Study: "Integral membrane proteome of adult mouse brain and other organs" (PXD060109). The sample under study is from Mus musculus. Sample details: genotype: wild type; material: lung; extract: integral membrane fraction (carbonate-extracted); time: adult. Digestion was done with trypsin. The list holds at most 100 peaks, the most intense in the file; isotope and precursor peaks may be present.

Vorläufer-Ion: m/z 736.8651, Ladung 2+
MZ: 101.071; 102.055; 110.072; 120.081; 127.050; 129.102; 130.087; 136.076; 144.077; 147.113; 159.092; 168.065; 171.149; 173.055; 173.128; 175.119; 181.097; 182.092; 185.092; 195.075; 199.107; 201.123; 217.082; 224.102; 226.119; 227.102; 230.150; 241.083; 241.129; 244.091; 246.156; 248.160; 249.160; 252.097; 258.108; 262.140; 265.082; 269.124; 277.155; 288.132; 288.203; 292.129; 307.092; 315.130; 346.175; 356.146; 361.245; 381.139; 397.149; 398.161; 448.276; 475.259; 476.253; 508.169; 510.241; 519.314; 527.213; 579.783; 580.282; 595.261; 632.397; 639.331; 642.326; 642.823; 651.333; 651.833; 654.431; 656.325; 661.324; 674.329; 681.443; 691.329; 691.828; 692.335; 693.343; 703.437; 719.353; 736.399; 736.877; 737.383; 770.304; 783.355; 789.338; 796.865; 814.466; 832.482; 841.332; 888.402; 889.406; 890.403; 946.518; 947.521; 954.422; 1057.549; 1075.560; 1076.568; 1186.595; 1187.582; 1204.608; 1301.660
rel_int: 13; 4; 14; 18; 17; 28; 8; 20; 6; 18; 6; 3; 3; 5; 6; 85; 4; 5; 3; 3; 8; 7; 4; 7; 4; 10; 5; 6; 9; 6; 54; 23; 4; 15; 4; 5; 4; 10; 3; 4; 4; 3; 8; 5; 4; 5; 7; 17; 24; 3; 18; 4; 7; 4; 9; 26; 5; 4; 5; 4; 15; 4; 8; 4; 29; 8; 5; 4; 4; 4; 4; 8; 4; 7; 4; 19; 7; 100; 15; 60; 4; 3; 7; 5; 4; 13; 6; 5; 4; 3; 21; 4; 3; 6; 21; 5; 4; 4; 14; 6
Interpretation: [Carbamidomethyl]-NPEENEAIASITK (medium)
What each peak is: 102.055: immonium E, 129.102: y1-H2O, 130.087: y1-NH3, 144.077: a1, 147.113: y1, 230.150: y2-H2O, 241.129: a2, 248.160: y2, 252.097: b2-NH3, 269.124: b2, 315.130: int(NEA), 356.146: int(PEE), 361.245: y3, 381.139: b3-NH3, 398.161: b3, 448.276: y4, 519.314: y5, 527.213: b4, 632.397: y6, 642.326: y12-H2O++, 642.823: y12-H2O++ iso1, 651.333: y12++, 651.833: y12++ iso1, 703.437: y7, 770.304: b6, 814.466: y8-H2O, 832.482: y8, 841.332: b7, 946.518: y9, 947.521: y9 iso1, 954.422: b8, 1057.549: y10-H2O, 1075.560: y10, 1076.568: y10 iso1, 1186.595: y11-H2O, 1187.582: y11-NH3, 1204.608: y11, 1301.660: y12